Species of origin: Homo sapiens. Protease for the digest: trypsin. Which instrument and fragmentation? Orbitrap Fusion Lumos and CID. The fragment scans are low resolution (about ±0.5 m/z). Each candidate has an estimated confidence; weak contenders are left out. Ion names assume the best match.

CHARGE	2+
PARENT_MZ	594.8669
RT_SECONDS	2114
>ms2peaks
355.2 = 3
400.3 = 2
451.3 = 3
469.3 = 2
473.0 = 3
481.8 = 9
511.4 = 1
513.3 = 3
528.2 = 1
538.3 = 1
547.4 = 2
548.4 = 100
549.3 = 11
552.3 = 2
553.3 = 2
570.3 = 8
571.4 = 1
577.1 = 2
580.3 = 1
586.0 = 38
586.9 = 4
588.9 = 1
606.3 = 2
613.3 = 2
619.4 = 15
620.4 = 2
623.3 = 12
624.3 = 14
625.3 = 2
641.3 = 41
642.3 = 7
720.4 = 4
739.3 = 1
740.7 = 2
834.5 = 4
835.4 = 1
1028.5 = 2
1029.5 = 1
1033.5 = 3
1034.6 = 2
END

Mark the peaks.
mz,ion
548.4,y2
619.4,y3
834.5,y5
481.8,y6(2+)
355.2,b3
469.3,b4
570.3,b5
641.3,b6
552.3,b5-H2O
623.3,b6-H2O
624.3,b6-NH3
586.0,precursor-H2O(2+)
549.3,y2+i
571.4,b5+i
620.4,y3+i
625.3,b6-NH3+i
642.3,b6+i
835.4,y5+i

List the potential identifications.
ILQNTAPK[TMTpro]
Confidence in the match: firm, 99%

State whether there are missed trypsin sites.
No missed sites.

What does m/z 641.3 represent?
m/z 641.3: b6, the first 6 residues (ILQNTA), charge 1+.

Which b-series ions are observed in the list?
b3, b4, b5 and b6.

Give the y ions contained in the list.
y2, y3, y5 and y6.